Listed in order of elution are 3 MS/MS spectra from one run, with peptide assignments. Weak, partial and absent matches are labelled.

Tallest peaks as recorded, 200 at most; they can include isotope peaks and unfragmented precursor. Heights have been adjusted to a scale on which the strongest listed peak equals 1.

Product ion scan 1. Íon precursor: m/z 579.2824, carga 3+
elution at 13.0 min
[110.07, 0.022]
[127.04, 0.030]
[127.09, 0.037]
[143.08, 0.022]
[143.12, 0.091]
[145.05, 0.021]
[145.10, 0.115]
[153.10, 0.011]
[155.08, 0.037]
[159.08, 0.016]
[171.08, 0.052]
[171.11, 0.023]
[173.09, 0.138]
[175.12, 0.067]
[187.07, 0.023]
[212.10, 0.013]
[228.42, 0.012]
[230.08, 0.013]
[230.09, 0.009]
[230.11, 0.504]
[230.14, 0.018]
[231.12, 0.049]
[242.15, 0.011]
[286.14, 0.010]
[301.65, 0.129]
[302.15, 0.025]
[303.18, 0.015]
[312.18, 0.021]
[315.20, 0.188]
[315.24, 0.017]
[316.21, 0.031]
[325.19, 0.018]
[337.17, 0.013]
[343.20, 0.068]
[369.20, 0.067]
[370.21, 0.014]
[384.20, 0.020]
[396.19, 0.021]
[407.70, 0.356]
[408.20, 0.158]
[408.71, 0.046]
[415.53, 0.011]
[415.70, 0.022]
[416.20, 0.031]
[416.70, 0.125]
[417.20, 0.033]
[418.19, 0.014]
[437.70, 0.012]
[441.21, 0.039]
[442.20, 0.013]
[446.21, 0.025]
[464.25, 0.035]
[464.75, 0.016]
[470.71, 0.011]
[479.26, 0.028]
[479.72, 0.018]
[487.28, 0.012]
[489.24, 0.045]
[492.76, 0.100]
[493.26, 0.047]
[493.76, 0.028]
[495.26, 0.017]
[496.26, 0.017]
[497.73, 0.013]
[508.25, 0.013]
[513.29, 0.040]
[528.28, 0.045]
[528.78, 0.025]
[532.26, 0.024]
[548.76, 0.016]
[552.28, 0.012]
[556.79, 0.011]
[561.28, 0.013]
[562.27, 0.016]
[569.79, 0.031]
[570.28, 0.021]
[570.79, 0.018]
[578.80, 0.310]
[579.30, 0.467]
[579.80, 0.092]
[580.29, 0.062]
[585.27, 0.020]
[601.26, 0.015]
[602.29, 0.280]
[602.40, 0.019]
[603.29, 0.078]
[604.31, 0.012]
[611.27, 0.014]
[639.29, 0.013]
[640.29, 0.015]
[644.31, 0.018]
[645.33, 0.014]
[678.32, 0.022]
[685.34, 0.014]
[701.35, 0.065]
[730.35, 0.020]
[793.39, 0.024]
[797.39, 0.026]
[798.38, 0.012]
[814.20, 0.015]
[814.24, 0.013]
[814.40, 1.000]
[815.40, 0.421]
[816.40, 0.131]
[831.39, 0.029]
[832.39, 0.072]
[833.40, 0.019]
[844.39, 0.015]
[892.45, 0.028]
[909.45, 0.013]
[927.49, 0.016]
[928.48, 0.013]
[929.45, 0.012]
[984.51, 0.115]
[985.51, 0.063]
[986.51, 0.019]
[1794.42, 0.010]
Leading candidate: GPP[Oxidation]GAVGSPGVNGAP[Oxidation]GEAGR (0.60); or GP[Oxidation]PGAVGSPGVNGAP[Oxidation]GEAGR (0.10); or none of these (0.30)
These differ only in where the modification sits.
Matched peaks, taking the likeliest candidate: [(127.09, "a2"), (155.08, "b2"), (175.12, "y1"), (301.65, "y6++"), (302.15, "y6++ M+1"), (303.18, "y3"), (337.17, "y7++"), (396.19, "b5"), (489.24, "y5"), (495.26, "b6"), (552.28, "b7"), (585.27, "y6-NH3"), (602.29, "y6"), (603.29, "y6 M+1"), (730.35, "y8"), (793.39, "b10"), (831.39, "y19-NH3++"), (844.39, "y9"), (892.45, "b11")]

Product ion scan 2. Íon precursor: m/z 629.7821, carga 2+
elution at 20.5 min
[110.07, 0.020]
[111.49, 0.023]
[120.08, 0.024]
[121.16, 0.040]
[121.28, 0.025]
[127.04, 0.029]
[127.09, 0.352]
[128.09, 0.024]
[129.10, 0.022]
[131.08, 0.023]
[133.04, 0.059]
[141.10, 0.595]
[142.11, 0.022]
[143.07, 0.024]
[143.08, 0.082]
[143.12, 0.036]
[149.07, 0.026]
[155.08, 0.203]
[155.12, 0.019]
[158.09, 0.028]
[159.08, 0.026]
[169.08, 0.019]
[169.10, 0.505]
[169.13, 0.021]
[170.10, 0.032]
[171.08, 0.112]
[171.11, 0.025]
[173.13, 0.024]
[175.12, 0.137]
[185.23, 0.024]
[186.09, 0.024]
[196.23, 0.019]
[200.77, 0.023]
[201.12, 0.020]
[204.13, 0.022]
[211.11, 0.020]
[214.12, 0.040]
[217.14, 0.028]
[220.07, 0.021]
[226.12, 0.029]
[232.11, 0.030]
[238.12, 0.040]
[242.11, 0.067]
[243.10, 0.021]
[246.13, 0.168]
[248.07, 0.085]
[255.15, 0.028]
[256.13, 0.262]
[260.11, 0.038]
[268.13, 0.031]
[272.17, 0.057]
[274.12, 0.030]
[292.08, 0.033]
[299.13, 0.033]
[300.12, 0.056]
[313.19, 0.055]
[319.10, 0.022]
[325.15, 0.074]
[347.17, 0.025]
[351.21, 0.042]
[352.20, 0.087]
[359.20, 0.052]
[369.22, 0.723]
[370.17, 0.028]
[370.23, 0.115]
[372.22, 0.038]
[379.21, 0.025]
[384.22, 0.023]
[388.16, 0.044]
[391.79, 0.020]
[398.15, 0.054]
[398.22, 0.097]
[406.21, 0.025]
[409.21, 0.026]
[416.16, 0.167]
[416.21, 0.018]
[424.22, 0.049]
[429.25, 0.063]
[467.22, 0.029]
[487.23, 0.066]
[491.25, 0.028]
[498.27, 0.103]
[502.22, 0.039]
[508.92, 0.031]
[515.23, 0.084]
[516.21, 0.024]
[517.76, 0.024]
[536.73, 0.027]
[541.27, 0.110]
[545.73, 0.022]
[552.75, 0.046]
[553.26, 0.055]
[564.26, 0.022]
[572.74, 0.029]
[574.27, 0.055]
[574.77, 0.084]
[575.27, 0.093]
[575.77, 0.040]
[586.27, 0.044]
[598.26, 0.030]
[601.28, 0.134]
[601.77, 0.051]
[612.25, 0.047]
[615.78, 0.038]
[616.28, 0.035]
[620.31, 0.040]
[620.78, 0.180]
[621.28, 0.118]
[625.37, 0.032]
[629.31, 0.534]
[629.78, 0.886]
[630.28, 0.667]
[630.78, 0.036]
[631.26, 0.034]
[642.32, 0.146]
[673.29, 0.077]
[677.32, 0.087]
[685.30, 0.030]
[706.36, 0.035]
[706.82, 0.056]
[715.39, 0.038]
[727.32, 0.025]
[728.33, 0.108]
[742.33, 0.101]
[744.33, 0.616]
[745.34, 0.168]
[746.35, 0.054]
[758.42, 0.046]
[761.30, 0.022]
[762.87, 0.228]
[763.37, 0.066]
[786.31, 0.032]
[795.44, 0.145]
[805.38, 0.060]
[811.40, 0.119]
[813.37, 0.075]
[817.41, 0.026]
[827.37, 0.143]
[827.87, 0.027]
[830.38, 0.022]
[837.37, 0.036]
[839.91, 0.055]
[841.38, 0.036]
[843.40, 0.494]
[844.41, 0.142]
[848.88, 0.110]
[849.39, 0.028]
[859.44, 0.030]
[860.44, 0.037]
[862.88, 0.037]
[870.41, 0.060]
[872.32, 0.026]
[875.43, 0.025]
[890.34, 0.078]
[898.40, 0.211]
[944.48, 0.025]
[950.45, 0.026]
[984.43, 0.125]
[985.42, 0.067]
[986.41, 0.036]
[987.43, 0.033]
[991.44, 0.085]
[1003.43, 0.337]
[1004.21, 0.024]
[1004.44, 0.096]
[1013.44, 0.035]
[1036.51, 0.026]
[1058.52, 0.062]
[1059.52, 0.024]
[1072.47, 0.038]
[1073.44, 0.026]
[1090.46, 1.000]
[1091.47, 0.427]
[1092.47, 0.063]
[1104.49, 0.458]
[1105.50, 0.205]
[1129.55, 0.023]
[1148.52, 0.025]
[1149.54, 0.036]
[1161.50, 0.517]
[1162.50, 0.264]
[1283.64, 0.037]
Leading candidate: PASC[Carbamidomethyl]VDMEPPR (0.99)
Formula: C51H83N15O18S2
Bonds covered: 9 of 10
Matched peaks: [(131.08, "int AS-CO"), (133.04, "immonium C(cam)"), (141.10, "a2"), (142.11, "a2 M+1"), (158.09, "y1-NH3"), (159.08, "int AS"), (169.10, "b2"), (170.10, "b2 M+1"), (175.12, "y1"), (220.07, "int SC[Carbamidomethyl]-CO"), (232.11, "int C[Carbamidomethyl]V-CO"), (238.12, "b3-H2O"), (248.07, "int SC[Carbamidomethyl]"), (255.15, "y2-NH3"), (256.13, "b3"), (260.11, "int C[Carbamidomethyl]V"), (272.17, "y2"), (351.21, "y3-H2O"), (352.20, "y3-NH3"), (369.22, "y3"), (370.23, "y3 M+1"), (388.16, "a4"), (398.15, "b4-H2O"), (416.16, "b4"), (498.27, "y4"), (502.22, "y8++"), (515.23, "b5"), (536.73, "y9-H2O++"), (545.73, "y9++"), (572.74, "y10-NH3++"), (612.25, "b6-H2O"), (620.78, "prec-H2O++"), (621.28, "prec-H2O++ M+1"), (629.78, "prec++"), (630.28, "prec++ M+1"), (630.78, "prec++ M+2"), (744.33, "y6"), (745.34, "y6 M+1"), (761.30, "b7"), (843.40, "y7"), (844.41, "y7 M+1"), (872.32, "b8-H2O"), (890.34, "b8"), (985.42, "y8-H2O"), (986.41, "y8-NH3"), (1003.43, "y8"), (1004.44, "y8 M+1"), (1072.47, "y9-H2O"), (1073.44, "y9-NH3"), (1090.46, "y9"), (1091.47, "y9 M+1"), (1092.47, "y9 M+2"), (1161.50, "y10"), (1162.50, "y10 M+1")]

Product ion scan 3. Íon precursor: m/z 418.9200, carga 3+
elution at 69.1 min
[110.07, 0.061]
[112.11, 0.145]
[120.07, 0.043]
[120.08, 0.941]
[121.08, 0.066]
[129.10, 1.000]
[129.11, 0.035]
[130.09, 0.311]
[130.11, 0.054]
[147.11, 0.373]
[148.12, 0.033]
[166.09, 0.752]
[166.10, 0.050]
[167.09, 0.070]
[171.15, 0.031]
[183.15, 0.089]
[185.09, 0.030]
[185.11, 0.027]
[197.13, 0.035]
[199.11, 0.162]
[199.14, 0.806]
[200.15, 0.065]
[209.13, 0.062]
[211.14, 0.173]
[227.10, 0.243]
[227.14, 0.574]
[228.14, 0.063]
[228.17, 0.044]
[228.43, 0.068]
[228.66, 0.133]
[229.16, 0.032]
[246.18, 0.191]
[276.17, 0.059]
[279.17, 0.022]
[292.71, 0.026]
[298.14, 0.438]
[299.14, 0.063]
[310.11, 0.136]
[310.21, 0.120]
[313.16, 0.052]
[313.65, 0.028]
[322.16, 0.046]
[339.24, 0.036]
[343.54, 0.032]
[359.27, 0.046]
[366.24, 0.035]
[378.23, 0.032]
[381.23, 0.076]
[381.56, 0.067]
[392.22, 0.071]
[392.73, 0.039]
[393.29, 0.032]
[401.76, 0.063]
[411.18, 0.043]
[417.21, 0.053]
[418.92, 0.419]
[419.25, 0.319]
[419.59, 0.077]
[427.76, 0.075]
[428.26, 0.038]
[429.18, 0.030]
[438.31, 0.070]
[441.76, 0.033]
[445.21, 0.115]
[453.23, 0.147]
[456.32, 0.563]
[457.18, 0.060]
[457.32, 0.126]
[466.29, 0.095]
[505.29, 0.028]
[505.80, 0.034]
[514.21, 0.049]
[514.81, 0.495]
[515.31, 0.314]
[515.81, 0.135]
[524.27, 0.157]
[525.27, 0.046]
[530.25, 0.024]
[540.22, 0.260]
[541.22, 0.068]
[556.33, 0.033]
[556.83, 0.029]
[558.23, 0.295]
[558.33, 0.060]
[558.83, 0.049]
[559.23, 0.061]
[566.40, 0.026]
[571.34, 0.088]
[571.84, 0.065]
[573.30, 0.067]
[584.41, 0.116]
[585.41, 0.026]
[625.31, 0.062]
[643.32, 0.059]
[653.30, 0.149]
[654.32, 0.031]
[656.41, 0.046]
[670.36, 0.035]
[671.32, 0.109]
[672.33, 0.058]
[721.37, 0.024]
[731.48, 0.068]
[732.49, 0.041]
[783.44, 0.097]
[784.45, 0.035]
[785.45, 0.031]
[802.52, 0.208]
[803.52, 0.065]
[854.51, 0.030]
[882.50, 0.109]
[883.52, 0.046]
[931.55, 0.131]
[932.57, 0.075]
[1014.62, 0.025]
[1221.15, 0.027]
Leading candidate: [Delta:H(2)C(2)]-ISPEAFKPLVK (0.85); or none of these (0.15)
Bonds covered: 10 of 10
Species: Rattus norvegicus
Matched peaks: [(112.11, "a1"), (120.08, "immonium F"), (121.08, "immonium F M+1"), (129.10, "y1-H2O"), (130.09, "y1-NH3"), (130.11, "y1-H2O M+1"), (147.11, "y1"), (148.12, "y1 M+1"), (183.15, "int PL-CO"), (185.09, "int SP"), (199.11, "int PE-CO"), (199.14, "a2"), (200.15, "a2 M+1"), (209.13, "b2-H2O"), (211.14, "int PL"), (227.10, "int PE"), (227.14, "b2"), (228.14, "b2 M+1"), (228.17, "y2-H2O"), (228.66, "y4++"), (246.18, "y2"), (276.17, "int FK"), (292.71, "y5++"), (298.14, "int PEA"), (299.14, "int PEA M+1"), (310.21, "int PLV"), (339.24, "int KPL"), (343.54, "y9+++"), (359.27, "y3"), (366.24, "y6++"), (401.76, "y7++"), (418.92, "prec+++"), (419.25, "prec+++ M+1"), (419.59, "prec+++ M+2"), (438.31, "y4-H2O"), (445.21, "int PEAF"), (453.23, "b4"), (456.32, "y4"), (457.32, "y4 M+1"), (466.29, "y8++"), (505.29, "b9++"), (505.80, "y9-H2O++"), (514.81, "y9++"), (515.31, "y9++ M+1"), (515.81, "y9++ M+2"), (524.27, "b5"), (558.33, "y10++"), (558.83, "y10++ M+1"), (573.30, "int PEAFK"), (584.41, "y5"), (585.41, "y5 M+1"), (731.48, "y6"), (732.49, "y6 M+1"), (802.52, "y7"), (803.52, "y7 M+1"), (931.55, "y8")]

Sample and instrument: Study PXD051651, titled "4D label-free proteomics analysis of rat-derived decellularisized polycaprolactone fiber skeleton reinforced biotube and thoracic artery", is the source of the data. The analysed material came from Rattus norvegicus. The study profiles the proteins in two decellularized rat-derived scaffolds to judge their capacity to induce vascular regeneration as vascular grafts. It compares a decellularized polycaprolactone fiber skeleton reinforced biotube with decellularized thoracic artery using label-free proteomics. Experimental condition: material: decellularized polycaprolactone fiber reinforced biotube. Digestion was done with trypsin. The fragmentation method was HCD, and the measurements were made on Orbitrap Fusion.